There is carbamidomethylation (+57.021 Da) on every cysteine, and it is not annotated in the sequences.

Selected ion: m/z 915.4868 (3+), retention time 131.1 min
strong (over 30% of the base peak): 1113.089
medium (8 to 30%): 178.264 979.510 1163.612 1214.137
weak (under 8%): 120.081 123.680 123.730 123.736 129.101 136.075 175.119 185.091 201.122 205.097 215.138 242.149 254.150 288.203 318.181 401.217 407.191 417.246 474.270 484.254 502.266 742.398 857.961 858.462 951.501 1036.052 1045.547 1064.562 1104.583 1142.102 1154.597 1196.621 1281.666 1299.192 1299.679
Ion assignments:
175.119,y1
288.203,y2
417.246,y3
1045.547,y9
857.961,y14 2+
979.510,y16 2+
1036.052,y17 2+
1064.562,y18 2+
1113.089,y19 2+
1163.612,y20 2+
1214.137,y21 2+
1299.192,y23 2+
205.097,b2
318.181,b3
1104.583,y19-NH3 2+
1154.597,y20-H2O 2+
401.217,b4-H2O
502.266,b5-H2O
201.122,int(SL)
215.138,int(LT)
120.081,imm(F)
858.462,y14 2+ isotope
Peptide matches: {"FGLTTPGLGWVLWRDESLLADELR": 0.99}
Mods: none | Calculated mass: 2743.4334 Da | Explained intensity: 79% | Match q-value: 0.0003 | Source protein: Glutamate decarboxylase (GAD1, Q04792)

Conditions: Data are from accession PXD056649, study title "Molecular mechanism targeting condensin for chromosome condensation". The origin of the sample is Saccharomyces cerevisiae. The sample: material: recombinant full-length Sgo1 with condensin holo-complex; treatment: BS3 crosslinking; extract: gel band, GluC then trypsin digest. The peptides come from proteins digested with trypsin. The mass spectrometer used for acquisition was Orbitrap Fusion Lumos.